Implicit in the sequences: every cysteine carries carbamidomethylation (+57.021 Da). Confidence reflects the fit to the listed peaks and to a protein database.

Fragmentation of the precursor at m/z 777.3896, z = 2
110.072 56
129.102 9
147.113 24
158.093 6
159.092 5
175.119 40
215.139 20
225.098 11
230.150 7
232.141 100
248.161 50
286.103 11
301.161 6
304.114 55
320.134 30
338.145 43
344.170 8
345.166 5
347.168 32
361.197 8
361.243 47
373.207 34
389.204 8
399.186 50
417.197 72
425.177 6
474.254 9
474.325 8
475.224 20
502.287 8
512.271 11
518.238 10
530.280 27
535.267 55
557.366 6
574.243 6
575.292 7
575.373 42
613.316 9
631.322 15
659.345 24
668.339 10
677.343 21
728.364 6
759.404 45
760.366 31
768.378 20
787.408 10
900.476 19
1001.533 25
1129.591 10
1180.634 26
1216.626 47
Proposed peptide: EAHSQTLQAIQDGR
Estimated confidence: 99%
Modifications: none | Molecular formula: C63H104N22O24 | Calculated monoisotopic mass: 1552.7594 Da | Precursor error: +3.4 ppm | Backbone bonds with an ion: 10 of 13 | From protein: Uncharacterized protein (MXAN_1147, Q1DD66) | Position in protein: 188-201 | Organism: Myxococcus xanthus | Observed mass: 1552.765 Da | Stretches of unproven order: E1-A2, T6-L7, A9-I10
Fragment matches:
Imm-H 110.072
y1-NH3 158.093
y1 175.119
internal TL 215.139
internal HS 225.098
y2 232.141
b3-H2O 320.134
b3 338.145
y3 347.168
b4 425.177
y4 475.224
y6 659.345
y12-H2O²⁺ 668.339
y12²⁺ 677.343
precursor-H2O²⁺ 768.378
y7 787.408
y9 1001.533
y10 1129.591
y11 1216.626

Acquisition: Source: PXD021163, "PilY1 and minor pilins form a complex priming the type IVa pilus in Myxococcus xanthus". The sample was sourced from Myxococcus xanthus DK 1622. Sample details: strain: DK1622 derivative. Proteolytic enzyme: trypsin. The instrument in this experiment was Q Exactive.